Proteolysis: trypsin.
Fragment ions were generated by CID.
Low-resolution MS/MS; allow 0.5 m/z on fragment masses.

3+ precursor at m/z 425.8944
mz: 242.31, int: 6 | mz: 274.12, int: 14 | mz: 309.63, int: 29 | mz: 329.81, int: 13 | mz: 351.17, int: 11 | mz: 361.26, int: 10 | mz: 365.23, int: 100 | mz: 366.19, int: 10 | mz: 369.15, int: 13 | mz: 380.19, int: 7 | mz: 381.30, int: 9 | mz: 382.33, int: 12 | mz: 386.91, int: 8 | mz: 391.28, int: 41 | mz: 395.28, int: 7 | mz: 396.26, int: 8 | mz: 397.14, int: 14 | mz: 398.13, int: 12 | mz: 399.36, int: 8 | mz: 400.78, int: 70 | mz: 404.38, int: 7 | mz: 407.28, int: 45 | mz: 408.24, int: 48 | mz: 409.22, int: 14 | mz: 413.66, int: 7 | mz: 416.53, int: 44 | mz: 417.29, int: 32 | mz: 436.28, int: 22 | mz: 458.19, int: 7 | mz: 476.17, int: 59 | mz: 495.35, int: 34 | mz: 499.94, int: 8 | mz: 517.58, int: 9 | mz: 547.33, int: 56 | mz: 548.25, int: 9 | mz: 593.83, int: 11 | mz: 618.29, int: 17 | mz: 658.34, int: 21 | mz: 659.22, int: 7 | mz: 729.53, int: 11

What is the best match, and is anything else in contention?
KLPGVYAADDRA (99%)

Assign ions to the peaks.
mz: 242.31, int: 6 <b2> | mz: 274.12, int: 14 <y5^2> | mz: 309.63, int: 29 <y6^2> | mz: 329.81, int: 13 <b6^2> | mz: 351.17, int: 11 <n/a> | mz: 361.26, int: 10 <y3> | mz: 365.23, int: 100 <b7^2> | mz: 366.19, int: 10 <n/a> | mz: 369.15, int: 13 <n/a> | mz: 380.19, int: 7 <n/a> | mz: 381.30, int: 9 <n/a> | mz: 382.33, int: 12 <n/a> | mz: 386.91, int: 8 <n/a> | mz: 391.28, int: 41 <y7^2> | mz: 395.28, int: 7 <n/a> | mz: 396.26, int: 8 <b4> | mz: 397.14, int: 14 <n/a> | mz: 398.13, int: 12 <n/a> | mz: 399.36, int: 8 <n/a> | mz: 400.78, int: 70 <b8^2> | mz: 404.38, int: 7 <n/a> | mz: 407.28, int: 45 <n/a> | mz: 408.24, int: 48 <n/a> | mz: 409.22, int: 14 <n/a> | mz: 413.66, int: 7 <n/a> | mz: 416.53, int: 44 <n/a> | mz: 417.29, int: 32 <n/a> | mz: 436.28, int: 22 <n/a> | mz: 458.19, int: 7 <n/a> | mz: 476.17, int: 59 <y4> | mz: 495.35, int: 34 <b5> | mz: 499.94, int: 8 <n/a> | mz: 517.58, int: 9 <n/a> | mz: 547.33, int: 56 <y5> | mz: 548.25, int: 9 <y5 13C> | mz: 593.83, int: 11 <b11^2> | mz: 618.29, int: 17 <y6> | mz: 658.34, int: 21 <b6> | mz: 659.22, int: 7 <b6 13C> | mz: 729.53, int: 11 <b7>

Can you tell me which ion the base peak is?
Peak m/z 365.23 -> b7^2: the first 7 residues (KLPGVYA), charge 2+.